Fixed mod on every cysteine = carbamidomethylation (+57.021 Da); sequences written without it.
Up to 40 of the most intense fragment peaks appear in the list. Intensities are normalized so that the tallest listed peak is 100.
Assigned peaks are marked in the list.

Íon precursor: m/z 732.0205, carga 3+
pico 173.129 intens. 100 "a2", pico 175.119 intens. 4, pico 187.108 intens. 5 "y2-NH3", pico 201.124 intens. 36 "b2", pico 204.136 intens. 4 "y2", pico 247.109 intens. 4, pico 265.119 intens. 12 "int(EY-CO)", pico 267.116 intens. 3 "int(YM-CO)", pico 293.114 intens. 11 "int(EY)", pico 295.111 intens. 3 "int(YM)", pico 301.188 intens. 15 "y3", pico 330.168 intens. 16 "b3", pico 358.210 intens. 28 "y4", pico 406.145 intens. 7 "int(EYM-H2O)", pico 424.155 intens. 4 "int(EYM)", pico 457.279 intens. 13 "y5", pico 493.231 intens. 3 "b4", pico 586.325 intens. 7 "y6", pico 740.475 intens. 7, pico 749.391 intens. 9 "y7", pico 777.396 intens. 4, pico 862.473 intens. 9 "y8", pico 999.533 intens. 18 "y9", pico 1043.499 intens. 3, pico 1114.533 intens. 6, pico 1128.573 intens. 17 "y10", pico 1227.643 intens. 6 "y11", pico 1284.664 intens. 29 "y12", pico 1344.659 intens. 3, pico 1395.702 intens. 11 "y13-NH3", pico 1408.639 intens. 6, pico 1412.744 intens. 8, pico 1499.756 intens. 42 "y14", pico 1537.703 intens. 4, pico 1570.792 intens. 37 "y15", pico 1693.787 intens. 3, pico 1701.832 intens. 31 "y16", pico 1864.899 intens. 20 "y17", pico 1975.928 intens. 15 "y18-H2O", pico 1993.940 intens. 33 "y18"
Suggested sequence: TVEYMASQGVEHLYEVGPGK (secure, 99%)
Calculated mass: 2193.0412 Da; Matched intensity: 91%; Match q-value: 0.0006; Protein's organism: Enterobacter cloacae; Neutral mass: 2193.040 Da; Stretches of unproven order: T1-V2, S7-Q8, G19-K20

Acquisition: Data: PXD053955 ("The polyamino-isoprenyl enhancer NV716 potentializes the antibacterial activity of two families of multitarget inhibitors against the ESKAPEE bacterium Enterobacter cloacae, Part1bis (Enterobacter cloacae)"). The material is from Enterobacter cloacae. The sample: strain: ATCC 23355; material: cell lysate; extract: streptavidin enrichment of click-labelled proteins. The digesting enzyme was trypsin. Instrument for these spectra: Q Exactive Plus. These are deconvoluted peaks, so an ion of higher charge, the precursor included, can appear at its 1+ m/z.